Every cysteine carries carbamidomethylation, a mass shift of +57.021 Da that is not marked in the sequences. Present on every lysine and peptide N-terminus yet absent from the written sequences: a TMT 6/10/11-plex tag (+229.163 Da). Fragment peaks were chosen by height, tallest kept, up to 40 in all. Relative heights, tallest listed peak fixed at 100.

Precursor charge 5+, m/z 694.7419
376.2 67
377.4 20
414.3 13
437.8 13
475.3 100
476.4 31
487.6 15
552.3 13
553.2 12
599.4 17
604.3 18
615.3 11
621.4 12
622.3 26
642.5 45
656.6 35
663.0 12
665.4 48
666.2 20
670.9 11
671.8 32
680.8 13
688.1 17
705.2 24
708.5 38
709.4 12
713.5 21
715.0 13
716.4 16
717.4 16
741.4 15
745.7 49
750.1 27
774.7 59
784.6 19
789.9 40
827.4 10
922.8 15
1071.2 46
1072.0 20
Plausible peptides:
#1 AEGAGTEEEGT[Phospho]PKESEPQAAADATEVK, probability 65%
#2 AEGAGTEEEGTPKES[Phospho]EPQAAADATEVK, probability 20%
Localization is not certain.
From protein: Brain acid soluble protein 1 (Basp1, Q91XV3); Measured neutral mass: 3468.673 Da
Annotated peaks for the first candidate:
475.3,y2+
376.2,y1+
665.4,y11++
1071.2,b16++
789.9,y18+++
476.4,y2+ 13C
705.2,y4+
377.4,y1+ 13C
604.3,y3+
716.4,b6+
615.3,b5+
827.4,b7-H2O+

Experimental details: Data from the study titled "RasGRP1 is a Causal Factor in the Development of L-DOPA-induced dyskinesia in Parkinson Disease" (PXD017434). Organism(s): Mus musculus. The sample: material: striatum; treatment: L-DOPA; extract: phosphopeptide enrichment (Fe-NTA). Proteins were cut into peptides with trypsin. Spectra were acquired by CID fragmentation; the instrument was Orbitrap Fusion. Fragment m/z values are accurate only to about 0.5.